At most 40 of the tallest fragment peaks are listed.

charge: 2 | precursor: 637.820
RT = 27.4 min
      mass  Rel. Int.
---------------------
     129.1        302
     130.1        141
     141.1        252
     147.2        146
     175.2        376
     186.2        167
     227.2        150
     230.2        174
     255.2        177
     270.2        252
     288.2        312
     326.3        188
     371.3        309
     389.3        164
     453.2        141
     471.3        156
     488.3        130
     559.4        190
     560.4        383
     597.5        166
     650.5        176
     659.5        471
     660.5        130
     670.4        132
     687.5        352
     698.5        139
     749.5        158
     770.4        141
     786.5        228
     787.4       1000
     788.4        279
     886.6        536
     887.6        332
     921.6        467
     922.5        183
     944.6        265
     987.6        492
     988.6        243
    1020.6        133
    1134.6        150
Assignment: [Carbamidomethyl]-DGTGTVQAAELR (prob. 0.55); alternatively D[Carbamidomethyl]GTGTVQAAELR (prob. 0.15); alternatively another sequence or form (prob. 0.30)
The site of the modification is ambiguous.
Neutral mass: 1273.625 Da
Ions assigned (best match):
- y1, 175.2
- b2, 230.2
- y2-H2O, 270.2
- y2, 288.2
- b5-H2O or y4-NH3, 471.3
- y4, 488.3
- y5, 559.4
- y6-NH3, 670.4
- y6, 687.5
- b8-NH3, 770.4
- y7, 786.5
- b8, 787.4
- b8 M+1, 788.4
- y8, 887.6
- y9, 944.6
- b10, 987.6
- b10 M+1, 988.6

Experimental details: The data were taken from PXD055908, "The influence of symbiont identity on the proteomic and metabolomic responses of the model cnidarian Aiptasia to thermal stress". The biological source of the sample is Exaiptasia diaphana. Host fraction separated from symbionts by centrifugation, freeze-dried; proteins from metabolite-extraction pellet by filter-aided prep (SDC, reduction, alkylation, trypsin), C18 desalting; nanoLC C18 gradient, Orbitrap Fusion Lumos DDA top-20 HCD, ion-trap MS2. The digesting enzyme was trypsin. Instrument: Orbitrap Fusion Lumos, HCD. Fragments were measured at unit resolution, so match them within 0.5 m/z.